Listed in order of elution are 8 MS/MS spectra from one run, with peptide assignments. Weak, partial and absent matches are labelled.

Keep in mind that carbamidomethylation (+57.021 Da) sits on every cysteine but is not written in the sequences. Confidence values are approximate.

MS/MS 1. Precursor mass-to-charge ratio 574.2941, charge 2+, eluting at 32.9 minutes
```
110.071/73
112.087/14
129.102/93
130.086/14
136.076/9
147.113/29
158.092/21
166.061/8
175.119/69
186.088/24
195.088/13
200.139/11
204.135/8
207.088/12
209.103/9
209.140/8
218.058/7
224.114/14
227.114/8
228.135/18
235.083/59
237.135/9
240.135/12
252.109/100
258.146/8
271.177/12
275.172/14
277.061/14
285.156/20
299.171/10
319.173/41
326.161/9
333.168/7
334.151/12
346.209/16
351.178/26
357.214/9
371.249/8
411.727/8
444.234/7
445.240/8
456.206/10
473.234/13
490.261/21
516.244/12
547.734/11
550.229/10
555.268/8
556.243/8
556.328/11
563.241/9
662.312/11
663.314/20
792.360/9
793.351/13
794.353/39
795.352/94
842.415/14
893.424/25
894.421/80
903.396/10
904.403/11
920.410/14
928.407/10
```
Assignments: y1-H2O at 129.10 | y1 at 147.11 | y6 at 663.31 | y3 at 275.17 | y8 at 920.41 | y1-NH3 at 130.09 | y5 at 550.23 | y8-NH3 at 903.40 | y7 at 792.36 | y2 at 204.14 | y3-NH3 at 258.15
Sequence: KVQEICDAGK
ID confidence: 0.90

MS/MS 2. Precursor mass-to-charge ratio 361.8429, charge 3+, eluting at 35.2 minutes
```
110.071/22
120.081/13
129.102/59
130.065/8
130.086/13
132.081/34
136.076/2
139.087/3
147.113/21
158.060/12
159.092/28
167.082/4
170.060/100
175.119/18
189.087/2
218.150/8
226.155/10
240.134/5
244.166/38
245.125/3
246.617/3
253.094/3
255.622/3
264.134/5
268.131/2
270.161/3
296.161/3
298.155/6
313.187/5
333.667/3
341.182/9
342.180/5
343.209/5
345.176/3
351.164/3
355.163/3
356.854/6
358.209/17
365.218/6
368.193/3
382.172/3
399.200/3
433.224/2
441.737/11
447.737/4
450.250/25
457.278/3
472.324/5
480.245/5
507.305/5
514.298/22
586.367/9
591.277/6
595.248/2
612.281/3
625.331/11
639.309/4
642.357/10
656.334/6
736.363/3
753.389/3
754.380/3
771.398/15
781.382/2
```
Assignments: y1-H2O at 129.10 | y1 at 147.11 | imm(F) at 120.08 | y1-NH3 at 130.09 | y2 at 218.15 | y5-NH3 at 591.28 | y3 at 365.22 | y4 at 480.25
Sequence: MKTDQDFAK
ID confidence: 0.90
Probably co-isolated: WKEQGVNPK (3+), giving y2 at 244.17 | y3 at 358.21 | y4 at 457.28 | y5 at 514.30 | y6 at 642.36 | y7 at 771.40

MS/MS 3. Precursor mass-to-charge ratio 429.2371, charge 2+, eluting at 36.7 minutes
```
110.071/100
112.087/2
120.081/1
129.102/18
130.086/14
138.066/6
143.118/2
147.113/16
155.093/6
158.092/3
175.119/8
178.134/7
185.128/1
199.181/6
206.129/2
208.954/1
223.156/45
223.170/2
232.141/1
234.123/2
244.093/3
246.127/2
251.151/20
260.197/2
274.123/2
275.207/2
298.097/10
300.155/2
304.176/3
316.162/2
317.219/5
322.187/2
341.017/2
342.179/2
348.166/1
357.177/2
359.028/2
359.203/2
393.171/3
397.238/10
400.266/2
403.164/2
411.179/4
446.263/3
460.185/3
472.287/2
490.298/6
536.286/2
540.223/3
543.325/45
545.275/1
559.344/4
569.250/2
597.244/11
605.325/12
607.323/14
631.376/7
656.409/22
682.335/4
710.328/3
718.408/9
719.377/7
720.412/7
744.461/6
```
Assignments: imm(H) at 110.07 | a2 at 223.16 | y5-CH4SO at 543.33 | y6-CH4SO at 656.41 | b2 at 251.15 | y5 at 607.32 | p-CH4SO++ at 397.24 | y1 at 175.12 | y6 at 720.41 | b3-H2O at 304.18 | y1-NH3 at 158.09 | y4-CH4SO at 472.29 | b6++ at 342.18 | b3 at 322.19 | y4 at 536.29 | imm(R-NH3) at 112.09 | y3-CH4SO at 359.20 | int(IA) at 185.13
Sequence: HIALTM(ox)R
ID confidence: 0.95
Probably co-isolated: HCLEGLK (2+), giving y1 at 147.11 | y2 at 260.20 | b2 at 298.10 | y3 at 317.22 | b3 at 411.18 | y4 at 446.26 | b4 at 540.22 | y5 at 559.34 | b5 at 597.24 | b6 at 710.33 | y6 at 719.38

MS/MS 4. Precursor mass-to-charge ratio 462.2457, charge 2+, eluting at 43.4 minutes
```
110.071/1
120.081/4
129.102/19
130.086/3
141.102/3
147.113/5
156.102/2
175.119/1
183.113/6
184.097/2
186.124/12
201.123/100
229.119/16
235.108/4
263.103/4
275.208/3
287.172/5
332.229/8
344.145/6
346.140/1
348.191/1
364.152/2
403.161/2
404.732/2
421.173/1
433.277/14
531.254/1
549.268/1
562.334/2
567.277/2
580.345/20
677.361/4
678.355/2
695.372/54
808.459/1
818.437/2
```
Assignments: a2 at 201.12 | y6 at 695.37 | y5 at 580.35 | y1-H2O at 129.10 | b2 at 229.12 | y4 at 433.28 | int(GK) at 186.12 | y3 at 332.23 | b3 at 344.15 | y1 at 147.11 | int(TGK) at 287.17 | y6-H2O at 677.36 | imm(F) at 120.08 | int(DF-CO) at 235.11 | int(DF) at 263.10 | y2 at 275.21 | y1-NH3 at 130.09 | y7++ at 404.73 | y5-H2O at 562.33 | int(DFT) at 364.15 | y7 at 808.46 | int(DFT-H2O) at 346.14 | y6++ at 348.19 | int(DFTG) at 421.17
Sequence: DLDFTGKK
ID confidence: 0.99

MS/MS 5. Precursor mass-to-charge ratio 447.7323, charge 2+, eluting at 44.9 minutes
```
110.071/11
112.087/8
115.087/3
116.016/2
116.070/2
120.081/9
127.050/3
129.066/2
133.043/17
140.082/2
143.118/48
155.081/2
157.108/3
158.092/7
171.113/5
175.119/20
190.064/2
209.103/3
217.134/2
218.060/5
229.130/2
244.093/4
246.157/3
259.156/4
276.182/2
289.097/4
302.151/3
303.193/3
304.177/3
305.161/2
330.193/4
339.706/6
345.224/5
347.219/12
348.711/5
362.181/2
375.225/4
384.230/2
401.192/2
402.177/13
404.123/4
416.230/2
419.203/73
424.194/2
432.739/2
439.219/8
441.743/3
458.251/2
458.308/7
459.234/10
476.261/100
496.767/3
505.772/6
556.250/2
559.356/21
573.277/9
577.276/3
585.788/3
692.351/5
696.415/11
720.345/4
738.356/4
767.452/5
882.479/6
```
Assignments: y4 at 476.26 | b3 at 419.20 | y1 at 175.12 | b3-NH3 at 402.18 | y4-NH3 at 459.23 | b5 at 573.28 | imm(F) at 120.08 | p-NH3++ at 439.22 | imm(R-NH3) at 112.09 | y1-NH3 at 158.09 | a6 at 692.35 | b6 at 720.35 | y6 at 738.36 | y1-H2O at 157.11 | int(PGF) at 302.15 | b2 at 304.18 | y2-NH3 at 305.16 | int(PG) at 155.08 | b5-NH3 at 556.25 | y4-H2O at 458.25 | b3-H2O at 401.19 | a2 at 276.18 | y3-NH3 at 362.18
Sequence: RFDPGFR
ID confidence: 0.99
Probably co-isolated: GICGADAHTIVAR (3+), giving b2 at 171.11 | y2 at 246.16 | y3 at 345.22 | y4 at 458.31 | y5 at 559.36 | y6 at 696.42 | y7 at 767.45 | y8 at 882.48

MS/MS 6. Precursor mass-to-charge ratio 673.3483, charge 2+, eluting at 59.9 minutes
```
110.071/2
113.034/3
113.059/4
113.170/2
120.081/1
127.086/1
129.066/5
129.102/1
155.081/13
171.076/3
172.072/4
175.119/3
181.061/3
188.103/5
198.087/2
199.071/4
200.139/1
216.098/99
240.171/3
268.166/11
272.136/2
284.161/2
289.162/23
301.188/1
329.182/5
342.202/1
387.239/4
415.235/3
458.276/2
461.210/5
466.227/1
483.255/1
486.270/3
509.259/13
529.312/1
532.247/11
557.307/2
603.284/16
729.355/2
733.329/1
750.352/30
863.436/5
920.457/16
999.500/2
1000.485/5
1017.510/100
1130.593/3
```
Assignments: y10 at 1017.51 | b2 at 216.10 | y7 at 750.35 | y2 at 289.16 | y9 at 920.46 | y6 at 603.28 | int(PG) at 155.08 | y10++ at 509.26 | int(IPG) at 268.17 | y5 at 532.25 | b3 at 329.18 | y4 at 461.21 | y8 at 863.44 | int(AG) at 129.07 | y10-NH3 at 1000.49 | a2 at 188.10 | b2-NH3 at 199.07 | y11 at 1130.59 | int(PGIF) at 415.24 | int(PGIFA) at 486.27 | y1 at 175.12 | y2-NH3 at 272.14 | b2-H2O at 198.09 | y10-H2O at 999.50 | int(PGIFAA) at 557.31 | a3 at 301.19 | b5 at 483.26 | imm(F) at 120.08 | b5-NH3 at 466.23 | int(PG-CO) at 127.09 | y7-NH3 at 733.33
Sequence: TNIPGIFAAGDNR
ID confidence: 0.99

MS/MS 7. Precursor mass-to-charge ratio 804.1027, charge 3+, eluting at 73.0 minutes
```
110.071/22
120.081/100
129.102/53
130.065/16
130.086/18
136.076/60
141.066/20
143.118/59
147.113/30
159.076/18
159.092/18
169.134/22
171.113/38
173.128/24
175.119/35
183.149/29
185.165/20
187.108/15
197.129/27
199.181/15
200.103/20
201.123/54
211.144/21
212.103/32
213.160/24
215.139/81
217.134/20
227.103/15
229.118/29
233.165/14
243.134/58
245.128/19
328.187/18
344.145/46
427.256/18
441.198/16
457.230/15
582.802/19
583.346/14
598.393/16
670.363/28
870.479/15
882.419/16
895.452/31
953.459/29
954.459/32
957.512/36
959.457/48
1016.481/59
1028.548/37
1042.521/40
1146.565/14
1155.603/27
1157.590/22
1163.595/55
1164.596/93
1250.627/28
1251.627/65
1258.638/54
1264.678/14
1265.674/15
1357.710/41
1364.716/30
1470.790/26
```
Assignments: y12 at 1258.64 | y13 at 1357.71 | y10 at 1028.55 | y9 at 957.51 | y1 at 175.12 | b3-H2O at 212.10 | y6 at 670.36 | y14 at 1470.79 | y11 at 1157.59 | imm(H) at 110.07 | b2-H2O at 141.07 | b2 at 159.08 | int(VDVL) at 427.26 | int(DVL) at 328.19 | y8 at 870.48
Sequence: GTAQGVDVLVIVTEASTVSAHTVR
ID confidence: 0.90

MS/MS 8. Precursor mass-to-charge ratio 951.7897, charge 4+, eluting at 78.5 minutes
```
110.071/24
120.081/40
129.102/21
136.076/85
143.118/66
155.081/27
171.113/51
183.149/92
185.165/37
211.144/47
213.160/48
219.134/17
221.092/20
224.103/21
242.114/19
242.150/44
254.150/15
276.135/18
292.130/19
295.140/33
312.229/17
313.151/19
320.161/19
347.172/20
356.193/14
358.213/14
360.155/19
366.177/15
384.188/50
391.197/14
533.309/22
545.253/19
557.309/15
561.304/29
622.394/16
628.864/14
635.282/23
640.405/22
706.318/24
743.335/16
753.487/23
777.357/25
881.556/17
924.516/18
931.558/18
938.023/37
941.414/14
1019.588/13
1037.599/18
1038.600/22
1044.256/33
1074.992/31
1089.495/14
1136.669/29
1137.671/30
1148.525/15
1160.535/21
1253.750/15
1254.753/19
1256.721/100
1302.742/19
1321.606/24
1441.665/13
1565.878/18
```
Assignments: y11 at 1256.72 | imm(Y) at 136.08 | a2 at 143.12 | b2 at 171.11 | b3 at 242.15 | imm(F) at 120.08 | y30+++ at 1044.26 | b6 at 561.30 | a6 at 533.31 | int(YGV) at 320.16 | y24++ at 1302.74 | int(AYG) at 292.13 | y30++ at 1565.88 | y8 at 931.56 | int(PGV) at 254.15 | y11++ at 628.86 | int(AYGV) at 391.20
Sequence: GIAYGVIPGVSSVFAAAAAVKKEFTLPEVSQTLILTR
ID confidence: 0.60

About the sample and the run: Proteins were subjected to digestion with trypsin. Mass spectrometer: Orbitrap Exploris 480. Fragmentation method: HCD.